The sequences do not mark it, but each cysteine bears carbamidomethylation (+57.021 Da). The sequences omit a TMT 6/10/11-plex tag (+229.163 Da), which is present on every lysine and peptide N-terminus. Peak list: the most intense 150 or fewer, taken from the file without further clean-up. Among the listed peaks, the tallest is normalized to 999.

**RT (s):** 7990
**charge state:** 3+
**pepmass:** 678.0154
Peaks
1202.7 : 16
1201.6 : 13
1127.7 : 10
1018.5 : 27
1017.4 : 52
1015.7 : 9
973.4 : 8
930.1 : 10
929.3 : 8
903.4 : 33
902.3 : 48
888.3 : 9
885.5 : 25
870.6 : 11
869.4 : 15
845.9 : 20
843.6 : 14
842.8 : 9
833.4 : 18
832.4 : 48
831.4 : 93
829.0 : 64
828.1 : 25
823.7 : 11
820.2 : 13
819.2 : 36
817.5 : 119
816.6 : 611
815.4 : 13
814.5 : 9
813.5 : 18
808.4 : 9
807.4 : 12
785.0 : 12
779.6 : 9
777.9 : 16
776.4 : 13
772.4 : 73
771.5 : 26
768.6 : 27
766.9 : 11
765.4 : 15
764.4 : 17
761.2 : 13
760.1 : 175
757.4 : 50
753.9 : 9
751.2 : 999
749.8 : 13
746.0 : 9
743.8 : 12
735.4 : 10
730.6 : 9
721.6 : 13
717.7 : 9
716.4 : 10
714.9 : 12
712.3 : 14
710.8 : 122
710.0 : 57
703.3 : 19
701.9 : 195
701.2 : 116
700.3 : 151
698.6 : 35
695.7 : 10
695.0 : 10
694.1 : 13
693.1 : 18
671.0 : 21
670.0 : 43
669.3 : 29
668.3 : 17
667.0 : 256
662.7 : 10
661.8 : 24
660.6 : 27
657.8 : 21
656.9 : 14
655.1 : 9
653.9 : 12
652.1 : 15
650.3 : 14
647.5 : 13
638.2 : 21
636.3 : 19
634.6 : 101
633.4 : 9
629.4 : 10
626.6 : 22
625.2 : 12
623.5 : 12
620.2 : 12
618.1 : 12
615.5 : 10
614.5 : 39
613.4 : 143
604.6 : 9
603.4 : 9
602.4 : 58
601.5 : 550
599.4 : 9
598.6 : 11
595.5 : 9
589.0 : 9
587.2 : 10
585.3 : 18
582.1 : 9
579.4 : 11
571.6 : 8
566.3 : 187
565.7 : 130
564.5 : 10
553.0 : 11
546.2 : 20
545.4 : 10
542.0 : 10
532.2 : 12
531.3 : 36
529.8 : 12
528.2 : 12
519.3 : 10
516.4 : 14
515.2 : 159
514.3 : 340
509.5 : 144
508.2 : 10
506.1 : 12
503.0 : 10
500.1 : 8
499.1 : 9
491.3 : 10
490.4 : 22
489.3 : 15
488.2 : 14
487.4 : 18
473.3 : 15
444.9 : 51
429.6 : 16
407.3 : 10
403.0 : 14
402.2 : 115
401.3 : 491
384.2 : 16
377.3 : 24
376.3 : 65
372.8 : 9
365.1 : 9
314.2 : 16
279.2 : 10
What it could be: {"TAEPEMELAMSVLPER": 0.99}
Formula: C84[13C]4H147N20[15N]O29S2
Calculated monoisotopic mass: 2031.0220 Da
Precursor error: +1.2 ppm
Cleavages seen: 9 of 15
Protein: Aminoacyl-histidine dipeptidase (PAPYR_4967, A0ABQ8UIW2)
Residues: 301-316
Organism: Paratrimastix pyriformis
Labelled peaks: y3 at 401.3 | b7++ at 509.5 | y4 at 514.3 | y4 isotope at 515.2 | b3 at 531.3 | b3 isotope at 532.2 | b8++ at 565.7 | b9++ at 601.5 | y5 at 613.4 | y5 isotope at 614.5 | y11++ at 638.2 | b10-H2O++ at 657.8 | b10++ at 667.0 | y6 at 700.3 | b11++ at 710.8 | y13++ at 751.2 | b5 at 757.4 | b12++ at 760.1 | b13++ at 816.6 | y7 at 831.4 | y7 isotope at 832.4 | y8 at 902.3 | y8 isotope at 903.4 | b7 at 1017.4 | b7 isotope at 1018.5

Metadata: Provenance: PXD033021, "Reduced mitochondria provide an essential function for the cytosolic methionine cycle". Sample: Paratrimastix pyriformis. Experimental condition: material: cells; tmt channels: differential centrifugation subcellular fractions (LOPIT). Digestion protease: trypsin. Spectra were acquired by CID fragmentation; the instrument was Orbitrap Fusion. Fragments were measured at unit resolution, so match them within 0.5 m/z.